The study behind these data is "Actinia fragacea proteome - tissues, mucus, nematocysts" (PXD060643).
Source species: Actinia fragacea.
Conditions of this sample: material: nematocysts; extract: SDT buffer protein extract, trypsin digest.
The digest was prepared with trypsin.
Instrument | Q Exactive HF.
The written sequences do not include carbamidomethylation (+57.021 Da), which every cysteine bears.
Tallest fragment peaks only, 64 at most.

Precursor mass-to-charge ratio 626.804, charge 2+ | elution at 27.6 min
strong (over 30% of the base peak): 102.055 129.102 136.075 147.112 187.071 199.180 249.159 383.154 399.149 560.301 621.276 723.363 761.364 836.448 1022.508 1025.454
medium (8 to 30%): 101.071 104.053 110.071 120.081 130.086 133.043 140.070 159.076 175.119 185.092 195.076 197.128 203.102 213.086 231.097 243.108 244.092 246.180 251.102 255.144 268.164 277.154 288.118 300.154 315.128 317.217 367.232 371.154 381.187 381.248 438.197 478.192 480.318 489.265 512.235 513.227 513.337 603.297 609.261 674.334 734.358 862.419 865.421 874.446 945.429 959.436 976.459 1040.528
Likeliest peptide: ETGELYANEVK 99%
Modifications: none | Elemental formula: C54H85N13O21 | Monoisotopic mass: 1251.5983 Da | Cleavages seen: 8 of 10 | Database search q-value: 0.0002 | Source protein: Ethanolamine-phosphate phospho-lyase-like (LOC116291063, A0A6P8HC87) | Location: 222-232 | Residues whose order the peaks leave open: E1-T2, N8-E9
Fragment matches: 147.112 y1, 246.180 y2, 489.265 y4, 560.301 y5, 723.363 y6, 836.448 y7, 1022.508 y9, 231.097 b2, 288.118 b3, 129.102 y1-H2O, 130.086 y1-NH3, 213.086 b2-H2O, 399.149 b4-H2O, 512.235 b5-H2O, 102.055 a1, 203.102 a2, 300.154 internal-GEL, 315.128 internal-ANE, 478.192 internal-YANE, 136.075 Y immonium